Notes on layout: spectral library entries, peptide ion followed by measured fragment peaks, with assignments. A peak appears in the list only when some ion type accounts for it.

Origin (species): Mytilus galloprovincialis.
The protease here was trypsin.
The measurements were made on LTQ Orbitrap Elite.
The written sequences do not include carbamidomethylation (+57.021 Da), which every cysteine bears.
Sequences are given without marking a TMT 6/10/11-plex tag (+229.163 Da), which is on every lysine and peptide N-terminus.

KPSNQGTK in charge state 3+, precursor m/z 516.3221
m/z:230.17 height:97 annotation:tag ion
m/z:376.28 height:35 annotation:y_1
m/z:477.32 height:10 annotation:y_2
m/z:534.34 height:32 annotation:y_3
m/z:559.43 height:27 annotation:a_1
m/z:587.43 height:31 annotation:b_1
m/z:776.45 height:16 annotation:y_5
m/z:863.48 height:13 annotation:y_6
m/z:960.53 height:100 annotation:y_7
Confidence: almost certain, 99%

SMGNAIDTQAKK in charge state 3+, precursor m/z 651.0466
m/z:230.17 height:100 annotation:tag ion
m/z:289.21 height:14 annotation:a_1
m/z:317.20 height:27 annotation:b_1
m/z:376.28 height:28 annotation:y_1
m/z:448.24 height:17 annotation:b_2
m/z:505.26 height:16 annotation:b_3
m/z:619.30 height:35 annotation:b_4
m/z:690.34 height:83 annotation:b_5
m/z:803.43 height:27 annotation:b_6
m/z:804.57 height:26 annotation:y_3
m/z:918.46 height:73 annotation:b_7
m/z:1033.67 height:20 annotation:y_5
m/z:1129.55 height:16 annotation:b_9-H2O
m/z:1148.70 height:30 annotation:y_6
Confidence: almost certain, 99%